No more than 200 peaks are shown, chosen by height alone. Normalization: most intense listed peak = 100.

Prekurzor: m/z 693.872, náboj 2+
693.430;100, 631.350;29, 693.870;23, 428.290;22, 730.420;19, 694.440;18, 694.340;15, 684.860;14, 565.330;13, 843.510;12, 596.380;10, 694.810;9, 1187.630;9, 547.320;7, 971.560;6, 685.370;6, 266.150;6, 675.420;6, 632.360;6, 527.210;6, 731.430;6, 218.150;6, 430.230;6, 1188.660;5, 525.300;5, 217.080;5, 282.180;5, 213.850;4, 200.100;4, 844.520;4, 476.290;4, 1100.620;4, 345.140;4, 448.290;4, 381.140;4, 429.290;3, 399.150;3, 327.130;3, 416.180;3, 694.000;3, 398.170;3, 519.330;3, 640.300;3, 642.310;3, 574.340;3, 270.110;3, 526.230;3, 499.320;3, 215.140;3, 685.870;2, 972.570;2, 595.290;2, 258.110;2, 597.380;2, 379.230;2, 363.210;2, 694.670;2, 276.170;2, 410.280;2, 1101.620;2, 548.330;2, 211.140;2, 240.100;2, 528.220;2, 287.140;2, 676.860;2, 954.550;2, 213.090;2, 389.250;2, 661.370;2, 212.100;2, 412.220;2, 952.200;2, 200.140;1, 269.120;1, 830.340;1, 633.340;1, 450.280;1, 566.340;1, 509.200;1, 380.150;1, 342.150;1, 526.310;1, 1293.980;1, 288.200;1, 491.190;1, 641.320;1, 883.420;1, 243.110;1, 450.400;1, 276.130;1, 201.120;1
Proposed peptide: QASEQLVGGQLTR - 99%
PTMs: none | Elemental formula: C57H99N19O21 | Intensity explained: 37% | Cleavages seen: 9 of 12 | Organism: Rattus norvegicus | Measured neutral mass: 1385.729 Da | Peptide ends: one end was not made by the enzyme | Order taken from the database: Q1-A2, G9-Q10, T12-R13
Peak annotations: b(2) 200.10; int LT 215.14; int EQ-H2O 240.10; int GGQ 243.11; int EQ 258.11; b(3)-H2O 269.12; b(3)-NH3 270.11; y(2) 276.17; b(3) 287.14; int SEQ-H2O 327.13; int SEQ 345.14; y(3) 389.25; b(4)-H2O 398.17; b(4)-NH3 399.15; b(4) 416.18; b(5)-H2O 526.23; b(5)-NH3 527.21; y(5) 574.34; y(6) 631.35; b(6)-NH3 640.30; p-H2O^2 684.86; p-NH3^2 685.37; p-NH3^2 iso1 685.87; p^2 693.87; y(7) 730.42; y(7) iso1 731.43; y(8) 843.51; y(8) iso1 844.52; y(9)-NH3 954.55; y(9) 971.56; y(9) iso1 972.57; y(10) 1100.62; y(10) iso1 1101.62; y(11) 1187.63

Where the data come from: The sample originates from Rattus norvegicus. The study compares the hepatotoxicity of 3-n-butylphthalide and its major metabolites in primary human and rat hepatocytes, and maps covalent protein adducts formed by the reactive metabolite 3-OH-NBP. It also tests whether glutathione or N-acetylcysteine reduces these adducts. The single deposited run appears to be a control sample from rat hepatocytes. Enzyme: trypsin. Note that the instrument was Q Exactive HF-X.